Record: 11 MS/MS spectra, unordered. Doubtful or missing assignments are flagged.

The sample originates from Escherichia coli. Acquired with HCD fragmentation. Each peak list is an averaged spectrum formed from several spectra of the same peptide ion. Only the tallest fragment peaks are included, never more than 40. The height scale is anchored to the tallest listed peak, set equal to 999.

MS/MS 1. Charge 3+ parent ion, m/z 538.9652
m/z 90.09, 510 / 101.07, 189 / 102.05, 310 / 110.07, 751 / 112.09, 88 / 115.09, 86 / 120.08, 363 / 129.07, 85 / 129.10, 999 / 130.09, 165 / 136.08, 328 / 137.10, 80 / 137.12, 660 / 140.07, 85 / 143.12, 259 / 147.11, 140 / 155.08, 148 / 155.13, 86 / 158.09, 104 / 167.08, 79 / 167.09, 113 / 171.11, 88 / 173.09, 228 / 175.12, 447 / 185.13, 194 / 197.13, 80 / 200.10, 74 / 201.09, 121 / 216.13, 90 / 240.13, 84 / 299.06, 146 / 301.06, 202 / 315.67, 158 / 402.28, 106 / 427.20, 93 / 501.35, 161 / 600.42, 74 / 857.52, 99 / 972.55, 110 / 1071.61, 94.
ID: AEGASKVDGAEVVVKR (confidence 99%)
Modifications: none
Interpreted peaks: 175.12 -> y1, 102.05 -> immonium E, 173.09 -> a2, 501.35 -> y4, 201.09 -> b2, 972.55 -> y9, 402.28 -> y3, 158.09 -> y1-NH3, 857.52 -> y8, 1071.61 -> y10, 112.09 -> immonium R-NH3, 600.42 -> y5

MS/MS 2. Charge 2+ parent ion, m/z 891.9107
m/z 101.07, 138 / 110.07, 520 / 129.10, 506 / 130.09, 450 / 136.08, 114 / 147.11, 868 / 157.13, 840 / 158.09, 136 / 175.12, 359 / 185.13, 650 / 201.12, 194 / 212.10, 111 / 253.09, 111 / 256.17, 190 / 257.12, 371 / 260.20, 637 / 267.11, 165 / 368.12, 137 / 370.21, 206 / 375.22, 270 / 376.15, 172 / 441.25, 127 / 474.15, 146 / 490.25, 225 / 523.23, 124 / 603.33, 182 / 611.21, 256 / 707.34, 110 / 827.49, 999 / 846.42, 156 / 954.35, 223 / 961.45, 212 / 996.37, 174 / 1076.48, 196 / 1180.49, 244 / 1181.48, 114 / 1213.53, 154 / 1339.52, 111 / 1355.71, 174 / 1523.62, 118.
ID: AIANAEHN(deam)DGADIDDLK (confidence 99%)
Modifications: deamidation on N8
Interpreted peaks: 147.11 -> y1, 157.13 -> a2, 185.13 -> b2, 260.20 -> y2, 110.07 -> immonium H, 129.10 -> y1-H2O, 130.09 -> y1-NH3, 257.12 -> internal ANA, 375.22 -> y3, 1180.49 -> b12, 490.25 -> y4, 961.45 -> y9, 370.21 -> b4, 1076.48 -> y10, 256.17 -> b3, 603.33 -> y5, 267.11 -> internal EH, 846.42 -> y8, 1213.53 -> y11, 368.12 -> internal HN(deam)D, 441.25 -> b5, 1523.62 -> b15, 1181.48 -> b12 M+1, 253.09 -> internal HN(deam), 707.34 -> b7

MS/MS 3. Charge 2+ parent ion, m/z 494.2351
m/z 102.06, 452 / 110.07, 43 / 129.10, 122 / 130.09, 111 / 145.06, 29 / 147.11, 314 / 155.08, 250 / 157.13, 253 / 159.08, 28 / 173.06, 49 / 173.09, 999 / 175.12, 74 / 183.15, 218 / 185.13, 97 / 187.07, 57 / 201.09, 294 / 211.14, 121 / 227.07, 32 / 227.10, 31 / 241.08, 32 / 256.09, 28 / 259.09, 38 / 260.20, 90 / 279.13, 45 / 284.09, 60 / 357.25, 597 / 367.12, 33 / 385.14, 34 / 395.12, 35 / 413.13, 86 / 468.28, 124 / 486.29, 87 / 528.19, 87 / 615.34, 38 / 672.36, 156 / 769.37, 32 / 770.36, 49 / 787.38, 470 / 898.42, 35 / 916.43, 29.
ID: AEN(deam)GEEPIK (confidence 99%)
Modifications: deamidation on N3
Interpreted peaks: 173.09 -> a2, 357.25 -> y3, 787.38 -> y7, 102.06 -> immonium E, 147.11 -> y1, 201.09 -> b2, 183.15 -> internal PI-CO, 672.36 -> y6, 468.28 -> y4-H2O, 129.10 -> y1-H2O, 211.14 -> internal PI, 130.09 -> y1-NH3, 260.20 -> y2, 486.29 -> y4, 187.07 -> internal GE, 770.36 -> y7-NH3, 173.06 -> internal N(deam)G, 259.09 -> internal EE, 615.34 -> y5, 898.42 -> y8-H2O, 769.37 -> y7-H2O, 241.08 -> internal EE-H2O, 227.10 -> internal EP, 145.06 -> internal N(deam)G-CO, 916.43 -> y8, 159.08 -> internal GE-CO

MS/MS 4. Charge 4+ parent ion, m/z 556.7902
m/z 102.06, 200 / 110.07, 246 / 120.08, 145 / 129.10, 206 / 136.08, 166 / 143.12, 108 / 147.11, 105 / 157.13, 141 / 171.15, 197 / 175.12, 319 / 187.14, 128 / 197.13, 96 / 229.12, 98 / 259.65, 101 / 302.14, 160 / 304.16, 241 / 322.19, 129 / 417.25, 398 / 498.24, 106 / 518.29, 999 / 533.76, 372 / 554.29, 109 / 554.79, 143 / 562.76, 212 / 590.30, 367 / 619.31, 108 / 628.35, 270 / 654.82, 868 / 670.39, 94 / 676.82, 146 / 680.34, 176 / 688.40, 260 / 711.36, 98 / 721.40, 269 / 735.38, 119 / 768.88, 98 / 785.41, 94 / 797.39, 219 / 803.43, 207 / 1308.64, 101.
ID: AIHC(cam)GRLEELEIDGLTLER (confidence 99%)
Modifications: carbamidomethylation on C4
Interpreted peaks: 518.29 -> y4, 654.82 -> b11++, 417.25 -> y3, 533.76 -> b9++, 590.30 -> b10++, 175.12 -> y1, 688.40 -> y6, 110.07 -> immonium H, 304.16 -> y2, 797.39 -> b14++, 803.43 -> y7, 102.06 -> immonium E, 157.13 -> a2, 322.19 -> b3, 259.65 -> y4++, 1308.64 -> b11, 711.36 -> b12++, 229.12 -> internal ID, 768.88 -> b13++, 785.41 -> y7-H2O, 670.39 -> y6-H2O

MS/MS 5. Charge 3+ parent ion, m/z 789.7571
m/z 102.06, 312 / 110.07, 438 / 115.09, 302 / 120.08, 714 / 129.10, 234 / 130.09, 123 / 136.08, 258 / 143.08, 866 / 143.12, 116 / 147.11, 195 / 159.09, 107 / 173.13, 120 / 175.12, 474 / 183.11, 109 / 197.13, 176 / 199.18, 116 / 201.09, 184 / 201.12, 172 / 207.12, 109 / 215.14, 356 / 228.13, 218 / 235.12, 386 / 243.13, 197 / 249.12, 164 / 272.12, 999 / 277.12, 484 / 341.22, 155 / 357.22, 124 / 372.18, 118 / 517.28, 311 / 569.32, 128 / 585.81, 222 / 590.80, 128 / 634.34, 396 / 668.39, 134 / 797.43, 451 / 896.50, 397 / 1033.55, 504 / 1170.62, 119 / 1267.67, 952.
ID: AAEIFEILNVPHHVEVVSAHR (confidence 99%)
Modifications: none
Interpreted peaks: 272.12 -> b3, 1267.67 -> y11, 143.08 -> b2, 120.08 -> immonium F, 1033.55 -> y9, 277.12 -> internal FE, 175.12 -> y1, 797.43 -> y7, 110.07 -> immonium H, 896.50 -> y8, 634.34 -> y11++, 235.12 -> internal PH, 215.14 -> internal EI-CO, 102.06 -> immonium E, 517.28 -> y9++, 115.09 -> a2, 585.81 -> y10++, 228.13 -> internal LN, 243.13 -> internal EI, 201.09 -> internal AE, 197.13 -> internal VP, 249.12 -> internal FE-CO, 341.22 -> internal ILN, 668.39 -> y6, 569.32 -> y5, 357.22 -> internal VVSA, 1170.62 -> y10, 372.18 -> internal PHH, 207.12 -> internal PH-CO

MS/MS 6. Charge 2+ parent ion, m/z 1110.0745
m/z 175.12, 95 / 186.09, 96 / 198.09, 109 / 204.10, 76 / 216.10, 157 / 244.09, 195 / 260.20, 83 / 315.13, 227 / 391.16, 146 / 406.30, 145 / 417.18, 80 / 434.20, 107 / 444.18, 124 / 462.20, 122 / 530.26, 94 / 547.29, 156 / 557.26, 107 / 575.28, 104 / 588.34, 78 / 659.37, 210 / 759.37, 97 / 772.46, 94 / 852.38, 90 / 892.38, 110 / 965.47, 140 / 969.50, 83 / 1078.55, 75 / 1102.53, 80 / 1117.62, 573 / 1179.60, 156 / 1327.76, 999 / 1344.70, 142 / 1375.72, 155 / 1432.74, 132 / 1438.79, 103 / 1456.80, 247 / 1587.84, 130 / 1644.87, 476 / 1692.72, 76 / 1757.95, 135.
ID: AN(deam)QFLGMEPLPTFIANDVIK (confidence 98%)
Modifications: deamidation on N2
Interpreted peaks: 1327.76 -> y12, 1117.62 -> y10, 1644.87 -> y15, 1456.80 -> y13, 315.13 -> b3, 659.37 -> y6, 244.09 -> internal N(deam)Q, 216.10 -> internal N(deam)Q-CO, 547.29 -> a5, 391.16 -> internal N(deam)QF, 1757.95 -> y16, 1587.84 -> y14, 462.20 -> b4, 892.38 -> b8, 434.20 -> a4, 575.28 -> b5, 1438.79 -> y13-H2O, 186.09 -> internal AN, 772.46 -> y7, 260.20 -> y2, 588.34 -> y5

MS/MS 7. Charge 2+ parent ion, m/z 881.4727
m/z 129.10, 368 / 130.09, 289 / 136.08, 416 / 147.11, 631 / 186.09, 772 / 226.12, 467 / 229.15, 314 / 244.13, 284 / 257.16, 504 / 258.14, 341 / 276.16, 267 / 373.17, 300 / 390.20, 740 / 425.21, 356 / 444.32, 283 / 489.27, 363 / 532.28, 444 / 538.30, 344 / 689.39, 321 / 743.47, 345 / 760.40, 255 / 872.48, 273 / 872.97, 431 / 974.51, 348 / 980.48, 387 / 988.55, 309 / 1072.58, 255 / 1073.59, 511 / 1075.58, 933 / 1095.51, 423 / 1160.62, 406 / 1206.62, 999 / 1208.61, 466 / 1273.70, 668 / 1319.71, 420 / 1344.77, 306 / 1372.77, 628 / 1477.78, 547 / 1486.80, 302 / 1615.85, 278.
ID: AN(deam)RLEELFVSLVNEK (confidence 99%)
Modifications: deamidation on N2
Interpreted peaks: 390.20 -> y3, 1273.70 -> b11, 147.11 -> y1, 1372.77 -> b12, 1073.59 -> b9, 872.97 -> p-NH3++, 1160.62 -> b10, 129.10 -> y1-H2O, 489.27 -> y4, 974.51 -> b8, 258.14 -> y2-H2O, 689.39 -> y6, 1344.77 -> a12, 1486.80 -> b13, 373.17 -> y3-NH3, 130.09 -> y1-NH3, 1615.85 -> b14, 872.48 -> p-H2O++, 276.16 -> y2

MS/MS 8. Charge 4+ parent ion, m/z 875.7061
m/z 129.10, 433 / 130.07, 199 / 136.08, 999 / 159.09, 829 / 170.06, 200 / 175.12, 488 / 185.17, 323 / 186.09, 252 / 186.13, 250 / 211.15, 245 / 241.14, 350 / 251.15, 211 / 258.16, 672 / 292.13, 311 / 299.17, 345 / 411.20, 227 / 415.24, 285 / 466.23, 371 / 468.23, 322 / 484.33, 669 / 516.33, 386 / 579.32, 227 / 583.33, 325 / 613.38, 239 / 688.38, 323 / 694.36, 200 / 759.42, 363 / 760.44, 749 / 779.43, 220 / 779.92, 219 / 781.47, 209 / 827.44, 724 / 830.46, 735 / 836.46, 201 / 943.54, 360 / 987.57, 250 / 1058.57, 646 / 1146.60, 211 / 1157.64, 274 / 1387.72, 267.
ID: AAYQNVLTREPTN(deam)ADAILGLTEVDIAAGDKAAAR (confidence 80%) or AAYQN(deam)VLTREPTNADAILGLTEVDIAAGDKAAAR (confidence 10%)
Interpreted peaks for the leading candidate: 136.08 -> immonium Y, 830.46 -> y9, 258.16 -> internal TR, 1058.57 -> y11, 175.12 -> y1, 516.33 -> y5, 759.42 -> y8, 943.54 -> y10, 688.38 -> y7, 292.13 -> internal YQ, 1157.64 -> y12, 1387.72 -> y14, 579.32 -> y12++, 779.43 -> y16++, 779.92 -> y16++ M+1, 1146.60 -> b10, 694.36 -> y14++

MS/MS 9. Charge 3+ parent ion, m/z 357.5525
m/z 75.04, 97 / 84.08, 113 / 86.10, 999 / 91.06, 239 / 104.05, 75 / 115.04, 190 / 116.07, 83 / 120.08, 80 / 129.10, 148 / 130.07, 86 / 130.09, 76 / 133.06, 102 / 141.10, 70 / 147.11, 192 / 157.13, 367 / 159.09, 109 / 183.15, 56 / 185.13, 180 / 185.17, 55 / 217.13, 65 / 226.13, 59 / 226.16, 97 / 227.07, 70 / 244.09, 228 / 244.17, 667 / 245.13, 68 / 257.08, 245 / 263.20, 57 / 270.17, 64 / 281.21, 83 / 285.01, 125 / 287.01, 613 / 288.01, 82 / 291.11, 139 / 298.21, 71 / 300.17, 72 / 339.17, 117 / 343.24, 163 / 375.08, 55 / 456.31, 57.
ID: AILWMIVPK (confidence 99%)
Modifications: none
Interpreted peaks: 86.10 -> immonium L/I, 244.17 -> y2, 157.13 -> a2, 147.11 -> y1, 185.13 -> b2, 343.24 -> y3, 129.10 -> y1-H2O, 84.08 -> immonium K-NH3, 159.09 -> immonium W, 226.16 -> y2-H2O, 130.09 -> y1-NH3, 104.05 -> immonium M, 300.17 -> internal LW, 298.21 -> b3, 245.13 -> internal MI, 217.13 -> internal MI-CO, 456.31 -> y4

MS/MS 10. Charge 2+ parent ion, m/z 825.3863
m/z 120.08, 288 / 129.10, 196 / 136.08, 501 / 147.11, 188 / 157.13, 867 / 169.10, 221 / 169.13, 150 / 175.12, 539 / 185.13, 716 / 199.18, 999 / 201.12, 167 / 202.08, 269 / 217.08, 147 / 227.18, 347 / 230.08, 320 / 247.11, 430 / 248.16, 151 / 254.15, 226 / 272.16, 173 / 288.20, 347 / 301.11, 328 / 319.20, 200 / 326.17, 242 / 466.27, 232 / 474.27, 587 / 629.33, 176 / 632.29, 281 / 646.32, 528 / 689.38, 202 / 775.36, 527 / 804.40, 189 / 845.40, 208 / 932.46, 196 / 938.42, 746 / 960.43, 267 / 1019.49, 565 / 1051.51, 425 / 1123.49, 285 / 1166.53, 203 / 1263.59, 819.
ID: ALSN(deam)PDLYEGDGELR (confidence 99%)
Modifications: deamidation on N4
Interpreted peaks: 157.13 -> a2, 1263.59 -> y11, 938.42 -> y8, 185.13 -> b2, 474.27 -> y4, 175.12 -> y1, 646.32 -> y6, 775.36 -> y7, 136.08 -> immonium Y, 1051.51 -> y9, 288.20 -> y2, 230.08 -> internal GDG, 632.29 -> y11++, 326.17 -> internal PDL, 254.15 -> b3-H2O, 1166.53 -> y10, 272.16 -> b3, 201.12 -> internal LS

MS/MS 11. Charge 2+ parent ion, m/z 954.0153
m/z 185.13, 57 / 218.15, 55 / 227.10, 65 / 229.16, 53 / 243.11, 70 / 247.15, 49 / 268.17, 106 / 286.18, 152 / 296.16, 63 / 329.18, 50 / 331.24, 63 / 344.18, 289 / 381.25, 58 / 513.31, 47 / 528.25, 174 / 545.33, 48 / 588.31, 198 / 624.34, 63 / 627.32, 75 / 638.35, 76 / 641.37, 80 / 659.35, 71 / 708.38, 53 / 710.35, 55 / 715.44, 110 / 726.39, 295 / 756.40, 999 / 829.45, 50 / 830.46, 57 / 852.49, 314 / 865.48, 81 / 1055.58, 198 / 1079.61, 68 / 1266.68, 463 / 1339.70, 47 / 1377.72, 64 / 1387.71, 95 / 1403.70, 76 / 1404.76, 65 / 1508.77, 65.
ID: AITLNQPNPQDGIDVLAK (confidence 99%)
Modifications: none
Interpreted peaks: 1266.68 -> y12, 1055.58 -> y10, 286.18 -> b3, 715.44 -> y7, 268.17 -> b3-H2O, 641.37 -> b6, 1508.77 -> y14, 1377.72 -> y13-NH3, 624.34 -> b6-NH3, 331.24 -> y3, 381.25 -> b4-H2O, 185.13 -> b2, 830.46 -> y8, 218.15 -> y2, 329.18 -> internal TLN, 545.33 -> y5, 513.31 -> b5